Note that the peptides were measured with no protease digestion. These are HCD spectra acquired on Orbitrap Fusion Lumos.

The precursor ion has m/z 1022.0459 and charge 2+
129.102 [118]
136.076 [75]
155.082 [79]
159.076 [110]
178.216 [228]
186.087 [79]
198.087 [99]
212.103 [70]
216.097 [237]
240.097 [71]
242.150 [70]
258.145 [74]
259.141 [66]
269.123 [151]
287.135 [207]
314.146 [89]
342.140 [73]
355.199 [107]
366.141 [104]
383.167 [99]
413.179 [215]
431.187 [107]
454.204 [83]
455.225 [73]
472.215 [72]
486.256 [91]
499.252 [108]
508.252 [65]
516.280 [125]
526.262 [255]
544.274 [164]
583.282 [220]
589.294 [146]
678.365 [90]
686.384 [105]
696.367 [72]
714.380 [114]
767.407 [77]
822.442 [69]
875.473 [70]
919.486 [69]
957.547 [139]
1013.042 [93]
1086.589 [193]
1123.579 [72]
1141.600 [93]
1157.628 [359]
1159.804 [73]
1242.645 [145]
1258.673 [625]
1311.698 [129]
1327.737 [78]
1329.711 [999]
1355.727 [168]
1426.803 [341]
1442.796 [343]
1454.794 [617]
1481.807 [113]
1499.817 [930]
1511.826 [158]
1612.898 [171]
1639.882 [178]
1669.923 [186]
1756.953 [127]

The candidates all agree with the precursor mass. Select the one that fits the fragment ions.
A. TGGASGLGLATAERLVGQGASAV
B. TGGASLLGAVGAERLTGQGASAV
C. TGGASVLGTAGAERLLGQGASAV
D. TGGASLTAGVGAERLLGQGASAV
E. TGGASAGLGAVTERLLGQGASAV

A = TGGASGLGLATAERLVGQGASAV.

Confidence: 0.99
Peaks accounted for: 1329.711 is y14, 1499.817 is y16, 1258.673 is y13, 1454.794 is b16, 1157.628 is y12, 1442.796 is y15, 1426.803 is a16, 526.262 is b7-H2O, 216.097 is b3, 583.282 is b8-H2O, 413.179 is b6-H2O, 287.135 is b4, 1086.589 is y11, 1669.923 is y18, 1639.882 is b18, 1612.898 is y17, 1355.727 is b15, 544.274 is b7, 1511.826 is b17, 269.123 is b4-H2O, 589.294 is y7, 1242.645 is b14, 957.547 is y10, 1311.698 is y14-H2O, 1756.953 is y19, 516.280 is a7, 714.380 is b9, 1481.807 is y16-H2O, 159.076 is b2, 431.187 is b6, 686.384 is a9, 198.087 is b3-H2O, 1013.042 is prec-H2O²⁺, 678.365 is b15²⁺, 314.146 is internal-GQGA, 186.087 is internal-GQ, 1327.737 is a15, 767.407 is b10-H2O, 258.145 is y3-H2O, 696.367 is b9-H2O, 242.150 is internal-GLA, 875.473 is b20-H2O²⁺, 259.141 is a4